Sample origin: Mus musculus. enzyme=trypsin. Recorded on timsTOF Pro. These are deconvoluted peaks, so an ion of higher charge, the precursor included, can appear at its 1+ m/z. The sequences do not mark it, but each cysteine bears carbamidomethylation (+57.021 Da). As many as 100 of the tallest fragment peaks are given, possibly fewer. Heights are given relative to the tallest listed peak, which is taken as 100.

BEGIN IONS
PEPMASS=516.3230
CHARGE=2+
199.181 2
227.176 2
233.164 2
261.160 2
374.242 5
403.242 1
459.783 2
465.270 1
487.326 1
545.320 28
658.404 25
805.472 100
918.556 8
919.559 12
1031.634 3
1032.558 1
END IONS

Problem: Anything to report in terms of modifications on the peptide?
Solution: None to report.

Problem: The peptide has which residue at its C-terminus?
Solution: Arginine, i.e. R.

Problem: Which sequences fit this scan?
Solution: ILFIWAIR (confidence 99%)

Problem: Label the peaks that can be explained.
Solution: 199.181: a2, 227.176: b2, 233.164: int(LF-CO), 261.160: int(LF), 374.242: b3, 403.242: y6 2+, 459.783: y7 2+, 487.326: b4, 545.320: y4, 658.404: y5, 805.472: y6, 918.556: y7, 1031.634: p

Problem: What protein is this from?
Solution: TBC1 domain family member 22A (Tbc1d22a, Q8R5A6), residues 304 to 311; the same sequence is also encoded elsewhere (other genes: 1).